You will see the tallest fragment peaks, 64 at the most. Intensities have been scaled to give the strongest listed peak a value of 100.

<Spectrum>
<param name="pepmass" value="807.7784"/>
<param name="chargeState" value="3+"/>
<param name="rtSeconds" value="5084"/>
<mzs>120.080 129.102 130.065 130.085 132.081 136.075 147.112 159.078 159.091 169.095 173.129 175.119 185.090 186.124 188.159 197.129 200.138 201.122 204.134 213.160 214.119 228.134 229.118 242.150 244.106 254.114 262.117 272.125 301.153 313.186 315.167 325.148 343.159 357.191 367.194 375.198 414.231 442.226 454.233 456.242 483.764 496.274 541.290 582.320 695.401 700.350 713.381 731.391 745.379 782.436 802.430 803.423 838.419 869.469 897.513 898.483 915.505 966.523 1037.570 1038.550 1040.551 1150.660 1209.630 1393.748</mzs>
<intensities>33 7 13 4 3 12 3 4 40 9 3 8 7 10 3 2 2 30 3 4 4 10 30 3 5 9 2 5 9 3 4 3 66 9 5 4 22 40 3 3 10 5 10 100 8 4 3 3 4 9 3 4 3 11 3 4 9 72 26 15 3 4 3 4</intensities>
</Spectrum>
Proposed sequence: DLNVVGFGLIGWLAPSSIPAIN[Ammonia-loss]GK (prob. 75%)
Fragment matches:
582.320: y6
966.523: y10
343.159: b3
159.091: imm. W
442.226: b4
120.080: imm. F
201.122: a2
229.118: b2
1037.570: y11
414.231: y4
869.469: y9
186.124: y2-H2O
228.134: internal LN
483.764: y10^2
541.290: b5
169.095: internal AP
254.114: internal PSS-H2O
915.505: b9
782.436: y8
301.153: y3
357.191: internal IGW
695.401: y7
129.102: y1-H2O
185.090: internal PS
244.106: internal GW
272.125: internal PSS
375.198: internal GFGL
214.119: internal NV
1150.660: y12
130.085: y1-NH3
1393.748: y14
745.379: b7
315.167: a3
147.112: y1
204.134: y2
313.186: internal NVV
325.148: b3-H2O
200.138: internal LN-CO
262.117: internal GFG

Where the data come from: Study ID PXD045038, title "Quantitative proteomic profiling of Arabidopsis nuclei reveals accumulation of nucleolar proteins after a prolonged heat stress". The specimen is from Arabidopsis thaliana. Experimental condition: strain: Col-0; material: seedling nuclei; time: 15-day-old seedlings; medium: MS medium with 1% sucrose; extract: nuclear protein extract. Proteolytic enzyme: trypsin. The mass spectrometer used for acquisition was Q Exactive Plus.